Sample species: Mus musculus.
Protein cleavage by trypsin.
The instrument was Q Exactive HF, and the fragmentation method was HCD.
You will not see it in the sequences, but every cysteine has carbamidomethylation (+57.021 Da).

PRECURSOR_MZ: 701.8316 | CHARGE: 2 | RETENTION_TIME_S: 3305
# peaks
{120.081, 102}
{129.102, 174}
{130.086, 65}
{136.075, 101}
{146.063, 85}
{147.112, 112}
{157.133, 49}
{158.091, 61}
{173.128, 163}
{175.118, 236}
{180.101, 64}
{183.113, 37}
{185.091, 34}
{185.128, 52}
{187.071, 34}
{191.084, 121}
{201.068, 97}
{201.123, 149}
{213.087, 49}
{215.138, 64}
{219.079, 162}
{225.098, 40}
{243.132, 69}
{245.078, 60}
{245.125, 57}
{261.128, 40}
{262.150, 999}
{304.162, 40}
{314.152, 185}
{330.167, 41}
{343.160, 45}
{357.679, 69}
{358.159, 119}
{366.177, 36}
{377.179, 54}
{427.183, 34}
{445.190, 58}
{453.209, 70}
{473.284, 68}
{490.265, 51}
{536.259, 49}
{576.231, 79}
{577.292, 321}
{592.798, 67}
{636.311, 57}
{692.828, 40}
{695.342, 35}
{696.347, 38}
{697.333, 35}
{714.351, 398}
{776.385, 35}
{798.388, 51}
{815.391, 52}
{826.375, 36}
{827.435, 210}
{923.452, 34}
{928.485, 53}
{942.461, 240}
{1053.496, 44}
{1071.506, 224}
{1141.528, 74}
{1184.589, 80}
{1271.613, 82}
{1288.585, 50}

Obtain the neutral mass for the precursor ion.
The neutral mass is 1401.649 Da, from (m/z − 1.00728) × 2.

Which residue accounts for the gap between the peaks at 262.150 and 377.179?
Observed difference: 115.029. Matching residue: aspartate (D). Residue mass: 115.027.

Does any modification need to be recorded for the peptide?
No modification to report.

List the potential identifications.
MSLEDLHSLDSR
Probability: 0.99

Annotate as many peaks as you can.
158.091 y1-NH3 | 173.128 internal-SL-CO | 175.118 y1 | 183.113 internal-SL-H2O | 191.084 a2 | 201.068 b2-H2O | 201.123 internal-SL | 215.138 internal-LE-CO | 219.079 b2 | 225.098 internal-HS | 243.132 internal-LE | 245.078 internal-ED | 245.125 y2-NH3 | 262.150 y2 | 314.152 b3-H2O | 330.167 internal-SLE | 357.679 y6 2+ | 358.159 internal-LED | 366.177 internal-DLH | 377.179 y3 | 445.190 internal-SLED | 453.209 internal-DLHS | 490.265 y4 | 536.259 y9 2+ | 576.231 b5 | 577.292 y5 | 592.798 y10 2+ | 636.311 y11 2+ | 692.828 prec-H2O 2+ | 696.347 y6-H2O | 714.351 y6 | 826.375 b7 | 827.435 y7 | 942.461 y8 | 1053.496 y9-H2O | 1071.506 y9 | 1184.589 y10 | 1271.613 y11

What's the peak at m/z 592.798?
The peak at m/z 592.798 is y10 2+: the last 10 residues (LEDLHSLDSR), charge 2+.

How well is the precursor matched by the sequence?
The error is -5.1 ppm relative to the theoretical m/z of 701.8352.